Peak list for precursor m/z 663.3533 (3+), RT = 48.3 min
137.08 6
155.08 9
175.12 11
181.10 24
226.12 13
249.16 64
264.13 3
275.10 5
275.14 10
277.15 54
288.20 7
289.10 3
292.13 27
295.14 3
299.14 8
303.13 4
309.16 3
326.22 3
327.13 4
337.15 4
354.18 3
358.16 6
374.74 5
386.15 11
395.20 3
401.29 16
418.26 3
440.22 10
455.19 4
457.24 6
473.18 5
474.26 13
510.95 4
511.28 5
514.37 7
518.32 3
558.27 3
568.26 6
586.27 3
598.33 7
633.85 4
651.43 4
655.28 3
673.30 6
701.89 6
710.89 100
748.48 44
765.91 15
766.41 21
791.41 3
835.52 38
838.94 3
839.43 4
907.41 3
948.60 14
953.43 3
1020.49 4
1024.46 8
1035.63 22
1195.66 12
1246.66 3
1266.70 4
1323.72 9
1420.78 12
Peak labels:
175.12	y1 +R
288.20	y2 +L
401.29	y3 +I
514.37	y4 +I
651.43	y5 +H
326.22	y5++
748.48	y6 +P
374.74	y6++
835.52	y7 +S
418.26	y7++
948.60	y8 +L
1035.63	y9 +S
518.32	y9++
1195.66	y10 +C(+57.02)
598.33	y10++
1266.70	y11 +A
633.85	y11++
1323.72	y12 +G
1420.78	y13 +P
710.89	y13++
277.15	b2 +LY
440.22	b3 +Y
701.89	y13-H2O++
765.91	y14-H2O++
766.41	y14-NH3++
249.16	a2
155.08	int(PG)
226.12	int(QP)
264.13	int(YQ-CO)
289.10	int(GAC(+57.02))
292.13	int(YQ)
299.14	int(YY-CO)
327.13	int(YY)
354.18	int(QPGA)
386.15	int(PGAC(+57.02))
455.19	int(YYQ)
473.18	int(PGAC(+57.02)S)
586.27	int(PGAC(+57.02)SL)
Possible sequences:
* LYYQPGAC(+57.02)SLSPHIILR	0.99
Mods: carbamidomethylation on C8
Elemental formula: C91H142N24O24S
Calculated mass: 1987.0350 Da
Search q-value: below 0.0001
From protein: Glutathione transferase GstA (gstA, A0A6L9JLU7)
Residues: 3-19
Observed mass: 1987.038 Da
Order not shown by the fragments: L1-Y2

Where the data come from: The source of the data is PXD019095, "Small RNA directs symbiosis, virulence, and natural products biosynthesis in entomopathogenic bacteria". The sample originates from Photorhabdus laumondii. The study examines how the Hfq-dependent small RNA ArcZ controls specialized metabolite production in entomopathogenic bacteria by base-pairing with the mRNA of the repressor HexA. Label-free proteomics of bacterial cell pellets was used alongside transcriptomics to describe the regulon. Digestion protease: trypsin. MS instrument: Q Exactive.